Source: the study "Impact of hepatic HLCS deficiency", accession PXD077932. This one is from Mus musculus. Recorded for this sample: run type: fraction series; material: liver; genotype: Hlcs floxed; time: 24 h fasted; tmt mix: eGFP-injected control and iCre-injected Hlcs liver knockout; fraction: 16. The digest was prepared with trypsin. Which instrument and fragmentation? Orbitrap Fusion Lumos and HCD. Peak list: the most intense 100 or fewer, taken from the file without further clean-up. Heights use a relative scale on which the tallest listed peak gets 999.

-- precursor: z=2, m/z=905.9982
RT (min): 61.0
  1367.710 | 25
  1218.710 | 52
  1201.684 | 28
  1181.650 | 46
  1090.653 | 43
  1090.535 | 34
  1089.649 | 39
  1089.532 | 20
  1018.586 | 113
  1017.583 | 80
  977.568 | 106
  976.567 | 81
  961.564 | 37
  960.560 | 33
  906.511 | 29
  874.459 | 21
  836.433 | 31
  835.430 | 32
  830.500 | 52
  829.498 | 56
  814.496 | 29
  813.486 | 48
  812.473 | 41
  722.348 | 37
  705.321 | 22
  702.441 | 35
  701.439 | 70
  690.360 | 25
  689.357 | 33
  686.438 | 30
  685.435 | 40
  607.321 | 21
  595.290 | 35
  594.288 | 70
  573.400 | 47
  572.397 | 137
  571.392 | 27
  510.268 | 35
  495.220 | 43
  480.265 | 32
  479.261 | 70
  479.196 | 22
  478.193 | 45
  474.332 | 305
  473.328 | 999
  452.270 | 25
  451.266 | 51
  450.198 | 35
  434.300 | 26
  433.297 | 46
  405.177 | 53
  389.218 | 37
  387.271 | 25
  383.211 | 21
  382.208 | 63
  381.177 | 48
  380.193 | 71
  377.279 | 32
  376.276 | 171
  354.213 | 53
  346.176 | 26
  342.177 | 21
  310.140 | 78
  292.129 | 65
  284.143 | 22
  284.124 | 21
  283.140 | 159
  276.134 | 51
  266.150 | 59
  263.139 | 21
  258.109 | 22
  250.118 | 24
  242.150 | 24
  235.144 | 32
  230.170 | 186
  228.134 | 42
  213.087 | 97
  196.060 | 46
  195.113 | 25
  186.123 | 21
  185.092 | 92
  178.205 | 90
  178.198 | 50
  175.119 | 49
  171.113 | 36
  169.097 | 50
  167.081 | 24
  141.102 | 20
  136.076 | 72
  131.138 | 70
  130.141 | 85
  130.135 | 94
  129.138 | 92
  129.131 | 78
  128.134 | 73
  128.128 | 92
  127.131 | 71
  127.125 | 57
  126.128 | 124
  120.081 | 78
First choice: DPPANVQLFQEVPK(tmt) (0.99)
PTMs: a TMT 6/10/11-plex tag on K14 | Molecular formula: C80[13C]4H132N19[15N]O24 | Theoretical neutral mass: 1809.9828 Da | Share of listed intensity explained: 75% | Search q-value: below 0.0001 | Precursor neutral mass: 1809.982 Da | Order not shown by the fragments: D1-P2
Peak identities:
imm(F): 120.081
tag reporter: 126.128
tag reporter: 127.125
tag reporter: 127.131
tag reporter: 128.128
tag reporter: 128.134
tag reporter: 129.131
tag reporter: 129.138
tag reporter: 130.135
tag reporter: 130.141
tag reporter: 131.138
int PA-28: 141.102
int PA: 169.097
a2: 185.092
int PP: 195.113
b2: 213.087
int VQ: 228.134
tag ion: 230.170
int QL: 242.150
int QE: 258.109
int PPA: 266.150
int FQ: 276.134
int PAN: 283.140
int PAN M+1: 284.143
b3-18: 292.129
b3: 310.140
int NVQ: 342.177
y1: 376.276
y1 M+1: 377.279
int PPAN: 380.193
b4: 381.177
int PANV: 382.208
int PANV M+1: 383.211
int QLF: 389.218
int FQE: 405.177
y2: 473.328
y2 M+1: 474.332
b5-17: 478.193
b5-17 M+1: 479.196
int PPANV: 479.261
int PPANV M+1: 480.265
b5: 495.220
int PANVQ: 510.268
y3: 572.397
y3 M+1: 573.400
b6: 594.288
b6 M+1: 595.290
int PPANVQ: 607.321
y4: 701.439
y4 M+1: 702.441
b7-17: 705.321
b7: 722.348
y5-17: 812.473
y5: 829.498
y5 M+1: 830.500
b8: 835.430
b8 M+1: 836.433
y6: 976.567
y7: 1089.649
y7 M+1: 1090.653